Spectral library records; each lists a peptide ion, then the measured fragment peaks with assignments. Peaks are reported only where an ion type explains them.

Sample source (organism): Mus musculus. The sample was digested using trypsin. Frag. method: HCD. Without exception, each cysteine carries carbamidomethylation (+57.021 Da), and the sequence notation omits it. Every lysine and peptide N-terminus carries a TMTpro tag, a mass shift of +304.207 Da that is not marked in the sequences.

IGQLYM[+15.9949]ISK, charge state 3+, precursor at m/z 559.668
136.076 93 immonium Y
186.087 2 internal-GQ
233.132 12 internal-M[+15.9949]I-CO
261.126 3 internal-M[+15.9949]I
305.214 3 intact tag
311.106 7 internal-YM[+15.9949]
348.158 2 internal-M[+15.9949]IS
367.741 3 y4-CH4SO++
390.305 2 a1+
399.740 3 y4++
418.298 10 b1+
424.190 3 internal-LYM[+15.9949]
451.320 35 y1+
475.320 7 b2+
520.342 3 y2-H2O+
538.352 93 y2+
575.383 5 a3+
603.378 69 b3+
633.425 2 y3-H2O+
651.435 47 y3+
688.467 7 a4+
699.437 2 b4-NH3+
716.462 100 b4+
734.473 12 y4-CH4SO+
798.471 18 y4+
851.532 4 a5+
862.499 2 b5-NH3+
879.525 34 b5+
897.534 3 y5-CH4SO+
961.535 2 y5+
962.564 3 b6-CH4SO+
1026.561 18 b6+
Estimated probability: 0.99

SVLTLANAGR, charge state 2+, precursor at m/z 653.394
158.092 37 y1-NH3+
175.119 73 y1+
215.114 12 y2-NH3+
232.141 11 y2+
286.151 23 y3-NH3+
303.177 20 y3+
305.214 12 intact tag
392.246 62 b1+
400.193 23 y4-NH3+
417.221 12 y4+
463.319 13 a2+
473.306 13 b2-H2O+
488.257 24 y5+
491.315 53 b2+
601.341 24 y6+
604.399 62 b3+
644.389 57 p-H2O++
644.880 22 p-NH3++
687.436 41 b4-H2O+
702.389 42 y7+
705.446 100 b4+
800.519 19 b5-H2O+
815.472 64 y8+
818.531 50 b5+
889.568 48 b6+
914.541 64 y9+
1003.610 31 b7+
1131.664 27 b9+
Estimated probability: 0.99

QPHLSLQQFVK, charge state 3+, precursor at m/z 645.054
120.081 8 immonium F
207.124 14 internal-PH-CO
235.119 11 internal-PH
257.124 5 internal-QQ
305.214 10 intact tag
334.196 88 b3++
390.738 38 b4++
405.278 6 a1+
425.249 50 b5-H2O++
433.273 82 b1+
434.254 70 b5++
451.320 100 y1+
481.791 34 b6-H2O++
490.796 16 b6++
530.330 6 b2+
545.820 5 b7-H2O++
550.388 81 y2+
554.825 53 b7++
610.343 7 b8-NH3++
618.854 52 b8++
639.384 20 p-NH3+++
667.384 38 b3+
692.388 23 b9++
697.457 81 y3+
741.921 6 b10++
742.426 7 y10-NH3++
750.946 8 y10++
751.448 9 y10++ isotope
752.474 5 a4+
780.468 15 b4+
807.504 7 y4-H2O+
808.489 21 y4-NH3+
825.515 46 y4+
849.490 5 b5-H2O+
867.501 11 b5+
936.549 16 y5-NH3+
953.574 22 y5+
962.572 6 b6-H2O+
980.585 9 b6+
1066.658 11 y6+
1108.644 7 b7+
1136.666 5 y7-NH3+
1153.689 20 y7+
Estimated probability: 0.99

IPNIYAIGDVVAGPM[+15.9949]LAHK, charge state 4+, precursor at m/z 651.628
136.076 100 immonium Y
157.134 5 internal-AI-CO
185.128 3 internal-AI
207.113 3 internal-YA-CO
212.103 6 internal-PN
235.108 4 internal-YA
272.124 7 internal-GDV
286.140 8 internal-IGD
305.214 4 intact tag
325.187 3 internal-PNI
357.177 4 internal-AIGD
371.192 4 internal-GDVV
390.303 5 a1+
418.299 47 b1+
451.320 22 y1+
476.799 7 y6-CH4SO++
505.310 17 y7-CH4SO++
508.798 16 y6++
537.309 40 y7++
540.828 18 y8-CH4SO++
572.827 35 y8++
588.379 33 y2+
590.362 15 y9-CH4SO++
622.362 35 y9++
629.395 72 b3+
639.897 6 y10-CH4SO++
659.416 18 y3+
671.895 10 y10++
697.410 6 y11-CH4SO++
714.484 6 a4+
725.921 21 y12-CH4SO++
729.409 14 y11++
742.478 97 b4+
748.915 3 y12-H2O++
757.920 42 y12++
772.501 7 y4+
782.463 5 y13-CH4SO++
814.462 13 y13++
817.981 3 y14-CH4SO++
849.980 8 y14++
905.542 16 b5+
952.591 5 y6-CH4SO+
976.579 37 b6+
1009.612 8 y7-CH4SO+
1016.588 5 y6+
1073.610 9 y7+
1080.649 7 y8-CH4SO+
1144.648 6 y8+
1261.713 5 b9+
Estimated probability: 0.99